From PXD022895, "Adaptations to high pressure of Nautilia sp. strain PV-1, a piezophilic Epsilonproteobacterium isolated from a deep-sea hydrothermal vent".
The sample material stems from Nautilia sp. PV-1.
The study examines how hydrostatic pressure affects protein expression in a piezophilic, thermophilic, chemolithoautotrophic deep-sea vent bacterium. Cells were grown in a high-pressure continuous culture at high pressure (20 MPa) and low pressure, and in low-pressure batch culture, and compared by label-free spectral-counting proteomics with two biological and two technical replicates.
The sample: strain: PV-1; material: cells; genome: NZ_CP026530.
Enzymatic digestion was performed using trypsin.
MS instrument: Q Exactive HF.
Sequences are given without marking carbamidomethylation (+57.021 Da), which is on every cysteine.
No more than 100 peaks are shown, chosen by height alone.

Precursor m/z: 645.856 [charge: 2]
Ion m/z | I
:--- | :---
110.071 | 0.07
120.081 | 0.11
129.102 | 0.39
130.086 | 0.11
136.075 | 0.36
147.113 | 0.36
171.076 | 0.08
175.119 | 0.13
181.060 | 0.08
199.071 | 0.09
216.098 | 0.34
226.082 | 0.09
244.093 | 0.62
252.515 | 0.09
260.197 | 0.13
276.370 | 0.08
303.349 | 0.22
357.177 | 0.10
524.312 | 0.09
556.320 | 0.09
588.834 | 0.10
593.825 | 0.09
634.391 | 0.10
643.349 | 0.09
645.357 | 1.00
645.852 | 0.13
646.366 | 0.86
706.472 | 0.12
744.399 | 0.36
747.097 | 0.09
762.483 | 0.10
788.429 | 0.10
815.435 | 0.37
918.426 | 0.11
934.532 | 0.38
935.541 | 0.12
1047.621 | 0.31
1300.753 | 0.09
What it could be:
  NELGDKFNLLK (very high, 99%)
Mods: none; Chemical formula: C58H95N15O18; Monoisotopic mass: 1289.6980 Da; Bonds covered: 8 of 10; Protein match: Lysine--tRNA ligase (lysS, B9L9J2); Precursor neutral mass: 1289.697 Da; Residues whose order the peaks leave open: G4-D5, F7-N8
What each peak is: 120.081 immonium F; 129.102 y1-H2O; 130.086 y1-NH3; 147.113 y1; 216.098 a2; 226.082 b2-H2O; 244.093 b2; 260.197 y2; 357.177 b3; 524.312 y9++; 588.834 y10++; 634.391 y5; 645.852 precursor++; 762.483 y6; 918.426 b8; 934.532 y8; 935.541 y8 isotope; 1047.621 y9